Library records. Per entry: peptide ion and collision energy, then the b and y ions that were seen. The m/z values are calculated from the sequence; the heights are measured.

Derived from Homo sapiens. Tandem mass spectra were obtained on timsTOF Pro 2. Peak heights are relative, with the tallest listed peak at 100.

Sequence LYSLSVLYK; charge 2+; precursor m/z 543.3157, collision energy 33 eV
310.1761,80 y2
364.1867,100 b3
423.2602,87 y3
522.3286,71 y4
609.3607,11 y5
722.4447,65 y6
809.4767,93 y7
972.5400,62 y8

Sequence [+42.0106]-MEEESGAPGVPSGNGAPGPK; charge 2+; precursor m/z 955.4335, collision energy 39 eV
303.1009,71 b2
398.2398,53 y4
432.1435,67 b3
526.2984,34 y6
561.1861,31 b4
648.2181,72 b5
705.2396,64 b6
776.2767,100 b7
784.3948,69 y9
881.4476,70 y10
980.5160,31 y11
1029.4193,69 b10
1037.5375,39 y12
1134.5902,85 y13
1262.6488,31 y15
1349.6808,57 y16

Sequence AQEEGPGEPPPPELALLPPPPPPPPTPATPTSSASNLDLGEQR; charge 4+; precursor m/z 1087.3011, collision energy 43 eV
489.2416,100 y4
515.2096,66 b5
602.3256,44 y5
717.3526,57 y6
737.8602,90 y14^2+
788.3841,68 y15^2+
798.3264,84 b8
830.4366,14 y7
872.4290,56 y17^2+
895.3792,41 b9
944.4796,75 y8
1031.5116,46 y9
1089.4847,72 b11
1102.5487,9 y10
1262.6376,54 y25^2+
1276.6128,47 y12
1311.1639,49 y26^2+
1474.7133,27 y14

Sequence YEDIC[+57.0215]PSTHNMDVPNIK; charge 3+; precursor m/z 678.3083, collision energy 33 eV
260.1969,17 y2
293.1132,21 b2
374.2398,19 y3
408.1401,14 b3
471.2926,100 y4
521.2242,18 b4
534.2687,37 y9^2+
570.3610,33 y5
584.7926,26 y10^2+
628.3086,33 y11^2+
676.8350,95 y12^2+
681.2549,19 b5
685.3879,27 y6
732.2819,24 b12^2+
756.8503,90 y13^2+
813.3923,22 y14^2+
816.4284,25 y7
870.9058,66 y15^2+
930.4713,42 y8
935.4271,35 y16^2+
1067.5303,16 y9
1168.5779,16 y10
1255.6100,13 y11
1352.6627,10 y12

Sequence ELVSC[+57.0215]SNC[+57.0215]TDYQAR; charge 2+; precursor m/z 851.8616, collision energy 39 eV
243.1339,85 b2
246.1561,24 y2
342.2024,47 b3
374.2146,100 y3
429.2344,50 b4
537.2780,77 y4
589.2650,61 b5
652.3049,59 y5
753.3526,35 y6
913.3832,40 y7
950.3706,23 b8
1027.4261,39 y8
1051.4183,49 b9
1114.4583,39 y9
1274.4889,17 y10
1361.5209,71 y11
1460.5892,7 y12

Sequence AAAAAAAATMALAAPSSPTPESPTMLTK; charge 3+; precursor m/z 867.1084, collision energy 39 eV
502.2601,52 y9^2+
644.8263,64 y12^2+
670.3519,36 b9
772.3873,100 y15^2+
801.3923,67 b10
872.4294,46 b11
965.4866,17 y19^2+
985.5135,44 b12
1003.5129,27 y9
1201.6133,20 y11

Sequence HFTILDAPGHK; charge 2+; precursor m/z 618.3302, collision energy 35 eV
284.1717,46 y2
285.1346,100 b2
341.1932,38 y3
386.1823,30 b3
438.2459,41 y4
499.2664,32 b4
509.2831,66 y5
612.3504,33 b5
624.3100,29 y6
727.3774,24 b6
737.3940,41 y7
798.4145,18 b7
850.4781,45 y8
951.5258,54 y9
952.4887,25 b9
1089.5476,37 b10
1098.5942,76 y10

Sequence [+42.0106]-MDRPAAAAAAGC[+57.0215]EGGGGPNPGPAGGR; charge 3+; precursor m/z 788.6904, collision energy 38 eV
306.1666,66 y7^2+
360.1990,38 y4
413.6974,100 b8^2+
445.1864,53 b3
457.2518,61 y5
484.7346,91 b10^2+
514.2732,34 y6
525.7574,33 y13^2+
611.3260,65 y7
684.3134,10 b6
714.8033,34 b15^2+
725.3689,29 y8
734.3233,41 y17^2+
743.3141,78 b16^2+
755.3505,51 b7
822.4217,33 y9
826.3876,66 b8
879.4431,35 y10
897.4247,22 b9
925.8990,39 b20^2+
936.4646,63 y11
968.4619,61 b10
993.4861,28 y12
1025.4833,54 b11
1050.5076,50 y13
1185.5139,8 b12
1339.5808,25 y15
1371.5780,58 b14
1485.6210,49 b16
1542.6423,24 b17